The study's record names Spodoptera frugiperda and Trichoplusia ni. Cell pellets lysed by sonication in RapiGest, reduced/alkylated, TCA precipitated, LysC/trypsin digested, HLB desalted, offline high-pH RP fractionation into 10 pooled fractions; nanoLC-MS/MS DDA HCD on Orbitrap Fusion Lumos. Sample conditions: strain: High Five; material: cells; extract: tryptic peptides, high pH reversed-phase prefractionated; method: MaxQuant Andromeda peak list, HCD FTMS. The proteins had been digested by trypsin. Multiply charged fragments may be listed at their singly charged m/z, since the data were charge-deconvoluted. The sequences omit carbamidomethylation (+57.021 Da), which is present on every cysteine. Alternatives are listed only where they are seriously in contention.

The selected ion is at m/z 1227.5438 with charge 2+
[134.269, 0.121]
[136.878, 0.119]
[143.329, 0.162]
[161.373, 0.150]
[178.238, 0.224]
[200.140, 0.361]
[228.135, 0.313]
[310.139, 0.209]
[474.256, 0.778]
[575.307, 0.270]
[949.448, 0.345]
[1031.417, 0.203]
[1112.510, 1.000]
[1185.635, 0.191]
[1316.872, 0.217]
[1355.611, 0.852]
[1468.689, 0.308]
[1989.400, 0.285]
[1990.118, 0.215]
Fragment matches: 474.26: y4 | 575.31: y5 | 949.45: y9 | 1112.51: y10 | 1355.61: y12 | 1468.69: y13 | 228.14: b2 | 200.14: a2
Leading candidate: QVFSDM(+15.99)DFLGWYTTGDTPTEK
Reliability: 0.90
Other candidates: none close
Mods: oxidation on M6
Chemical formula: C110H156N24O38S
Theoretical neutral mass: 2453.0733 Da
Precursor mass error: -0.1 ppm
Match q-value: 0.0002
Protein: COP9 signalosome complex subunit 6 (LOC113492760, A0A7E5VD89)
Species: Trichoplusia ni